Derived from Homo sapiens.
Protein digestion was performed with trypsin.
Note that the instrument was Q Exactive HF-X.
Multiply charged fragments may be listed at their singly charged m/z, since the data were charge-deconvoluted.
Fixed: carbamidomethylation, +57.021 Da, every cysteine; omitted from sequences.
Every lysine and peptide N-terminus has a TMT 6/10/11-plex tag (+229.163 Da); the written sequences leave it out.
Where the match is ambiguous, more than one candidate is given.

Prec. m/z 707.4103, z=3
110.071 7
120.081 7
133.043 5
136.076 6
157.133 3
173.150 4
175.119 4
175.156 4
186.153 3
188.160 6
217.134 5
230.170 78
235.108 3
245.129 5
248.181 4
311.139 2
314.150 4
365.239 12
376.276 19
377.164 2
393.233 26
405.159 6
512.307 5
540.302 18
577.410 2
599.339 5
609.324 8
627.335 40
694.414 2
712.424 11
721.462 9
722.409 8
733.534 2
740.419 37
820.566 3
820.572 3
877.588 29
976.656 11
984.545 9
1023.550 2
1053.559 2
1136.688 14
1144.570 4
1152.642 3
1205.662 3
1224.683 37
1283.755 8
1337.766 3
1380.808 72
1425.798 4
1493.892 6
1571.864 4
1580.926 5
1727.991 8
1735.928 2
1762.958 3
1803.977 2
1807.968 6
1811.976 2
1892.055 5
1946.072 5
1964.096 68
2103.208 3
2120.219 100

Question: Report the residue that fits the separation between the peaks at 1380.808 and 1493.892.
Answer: Taking the difference yields 113.084, in agreement with leucine or isoleucine (L/I), residue mass 113.084.

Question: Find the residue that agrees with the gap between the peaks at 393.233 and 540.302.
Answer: Measured gap 147.069 versus residue mass 147.068: a match to phenylalanine (F).

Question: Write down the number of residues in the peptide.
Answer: The peptide has 12 residues.

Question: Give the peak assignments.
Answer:
mz,ion
376.28,y1
733.53,y2
820.57,y3
877.59,y4
976.66,y5
1136.69,y6
1283.76,y7
1380.81,y8
1493.89,y9
1580.93,y10
1727.99,y11
393.23,b1
540.30,b2
627.34,b3
740.42,b4
984.55,b6
1144.57,b7
609.32,b3-H2O
722.41,b4-H2O
365.24,a1
512.31,a2
599.34,a3
712.42,a4
2120.22,precursor
217.13,int. PF-CO
235.11,int. FS
245.13,int. PF
405.16,int. PFC
120.08,immonium F
133.04,immonium C(cam)
136.08,immonium Y
230.17,intact tag

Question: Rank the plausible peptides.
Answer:
#1 YFSLPFCVGSKK: very high, 99%

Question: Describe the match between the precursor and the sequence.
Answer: The expected m/z is 707.4109, making the error -0.8 ppm.

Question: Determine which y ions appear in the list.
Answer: y1, y2, y3, y4, y5, y6, y7, y8, y9, y10 and y11.

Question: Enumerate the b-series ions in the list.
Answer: b1, b2, b3, b4, b6 and b7.

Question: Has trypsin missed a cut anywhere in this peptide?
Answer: The missed-cleavage count is 1, with no cut after K11.